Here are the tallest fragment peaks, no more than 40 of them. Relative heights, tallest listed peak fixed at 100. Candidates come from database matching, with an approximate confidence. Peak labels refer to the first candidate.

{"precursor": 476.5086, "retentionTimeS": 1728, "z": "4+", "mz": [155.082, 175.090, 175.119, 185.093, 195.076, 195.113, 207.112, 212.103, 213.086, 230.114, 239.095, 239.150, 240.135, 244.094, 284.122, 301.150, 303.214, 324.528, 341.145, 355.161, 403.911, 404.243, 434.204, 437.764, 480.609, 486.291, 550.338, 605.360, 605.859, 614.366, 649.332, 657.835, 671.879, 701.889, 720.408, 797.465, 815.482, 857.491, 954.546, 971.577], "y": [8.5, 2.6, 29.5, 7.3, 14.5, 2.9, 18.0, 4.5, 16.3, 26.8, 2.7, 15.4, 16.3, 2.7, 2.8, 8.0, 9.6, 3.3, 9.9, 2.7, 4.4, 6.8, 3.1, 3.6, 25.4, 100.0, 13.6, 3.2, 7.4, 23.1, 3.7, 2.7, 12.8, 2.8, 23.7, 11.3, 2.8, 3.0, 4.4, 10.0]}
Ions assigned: 486.291 -> y9++, 175.119 -> y1, 230.114 -> b2, 480.609 -> y13+++, 720.408 -> y13++, 614.366 -> y11++, 213.086 -> b2-NH3, 550.338 -> y10++, 671.879 -> y12++, 971.577 -> y9, 341.145 -> int. PDQ, 303.214 -> y2, 155.082 -> int. PG, 301.150 -> b3, 605.859 -> y11-NH3++, 212.103 -> b2-H2O, 954.546 -> y9-NH3, 437.764 -> y8++, 324.528 -> y9+++, 605.360 -> y11-H2O++, 857.491 -> y8-NH3, 284.122 -> b3-NH3, 244.094 -> int. DQ
Best hit: TQAYPDQKPGTSGLRKR
Assignment confidence: 0.99
Calculated mass: 1902.0072 Da | Cleavages seen: 10 of 16 | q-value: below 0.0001 | Protein's organism: Equus caballus | Neutral mass: 1902.005 Da | Residues the ladder does not order: T1-Q2, G10-R15

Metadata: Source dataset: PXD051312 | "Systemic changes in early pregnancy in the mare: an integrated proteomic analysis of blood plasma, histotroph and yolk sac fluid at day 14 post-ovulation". The sample analysed here came from Equus caballus. Proteins were subjected to digestion with trypsin. The fragmentation method was HCD.